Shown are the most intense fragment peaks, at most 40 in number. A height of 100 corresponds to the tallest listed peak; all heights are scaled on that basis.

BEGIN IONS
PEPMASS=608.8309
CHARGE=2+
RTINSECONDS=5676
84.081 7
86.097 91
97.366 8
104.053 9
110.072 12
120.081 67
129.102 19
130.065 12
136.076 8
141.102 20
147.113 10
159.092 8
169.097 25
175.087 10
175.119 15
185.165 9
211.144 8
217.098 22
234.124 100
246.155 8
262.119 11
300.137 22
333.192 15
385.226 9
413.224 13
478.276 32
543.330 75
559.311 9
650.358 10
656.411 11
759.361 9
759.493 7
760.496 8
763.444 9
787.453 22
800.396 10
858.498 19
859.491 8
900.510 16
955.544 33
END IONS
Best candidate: NFPAMIPLWK (very strong, 99%)
PTMs: none; Chemical formula: C60H89N13O12S; Precursor error: -0.2 ppm; Explained intensity: 76%; Bonds covered: 7 of 9; Protein: methylmalonate-semialdehyde dehydrogenase (CoA acylating) (Pden_4479, A1BAJ9); Residues: 150-159; Protein's organism: Paracoccus denitrificans; Stretches of unproven order: N1-F2, P7-L8
Matched peaks: a2 (234.124), imm(L/I) (86.097), y4 (543.330), imm(F) (120.081), y8 (955.544), y8^2+ (478.276), internal-PA (169.097), y6 (787.453), internal-PAM (300.137), internal-PA-CO (141.102), y1-H2O (129.102), y7 (858.498), y2 (333.192), internal-PAMI (413.224), b2 (262.119), y5 (656.411), y1 (147.113), imm(M) (104.053), internal-IP (211.144), imm(W) (159.092), imm(K-NH3) (84.081)

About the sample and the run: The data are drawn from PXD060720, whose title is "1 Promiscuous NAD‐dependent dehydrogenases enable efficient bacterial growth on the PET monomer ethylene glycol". Material from Paracoccus denitrificans SD1 was analysed. The digest was prepared with trypsin. For these measurements the instrument was Orbitrap Exploris 480 and fragmentation was done by HCD.